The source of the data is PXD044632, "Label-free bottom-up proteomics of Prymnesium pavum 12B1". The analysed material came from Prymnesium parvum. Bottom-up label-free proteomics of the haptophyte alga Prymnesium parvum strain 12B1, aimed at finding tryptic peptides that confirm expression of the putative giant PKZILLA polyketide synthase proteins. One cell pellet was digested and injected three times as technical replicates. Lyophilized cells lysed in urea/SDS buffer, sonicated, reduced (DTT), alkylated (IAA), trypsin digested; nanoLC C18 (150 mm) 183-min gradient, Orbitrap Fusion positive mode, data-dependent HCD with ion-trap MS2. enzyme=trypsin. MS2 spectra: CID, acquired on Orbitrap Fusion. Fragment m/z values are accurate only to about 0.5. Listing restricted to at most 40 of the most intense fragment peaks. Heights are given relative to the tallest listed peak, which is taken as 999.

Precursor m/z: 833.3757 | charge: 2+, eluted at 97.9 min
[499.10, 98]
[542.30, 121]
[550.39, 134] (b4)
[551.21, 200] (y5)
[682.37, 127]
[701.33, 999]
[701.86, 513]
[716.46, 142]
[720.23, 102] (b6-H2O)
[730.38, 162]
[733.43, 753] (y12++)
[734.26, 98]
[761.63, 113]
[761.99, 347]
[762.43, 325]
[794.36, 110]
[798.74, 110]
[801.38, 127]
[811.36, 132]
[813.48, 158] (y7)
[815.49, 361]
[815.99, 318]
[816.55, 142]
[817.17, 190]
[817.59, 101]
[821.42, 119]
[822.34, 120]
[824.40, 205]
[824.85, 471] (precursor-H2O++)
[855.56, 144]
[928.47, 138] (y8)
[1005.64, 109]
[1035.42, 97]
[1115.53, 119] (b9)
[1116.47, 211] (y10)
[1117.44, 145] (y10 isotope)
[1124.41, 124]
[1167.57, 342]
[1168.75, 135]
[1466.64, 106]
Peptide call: TVWYSTDYVFDGGR
Match confidence: 0.90
PTMs: none
Molecular formula: C77H104N18O24
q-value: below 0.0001
Protein: RmlD-like substrate binding domain-containing protein (AB1Y20_015939, A0AB34JY56)
Precursor neutral mass: 1664.737 Da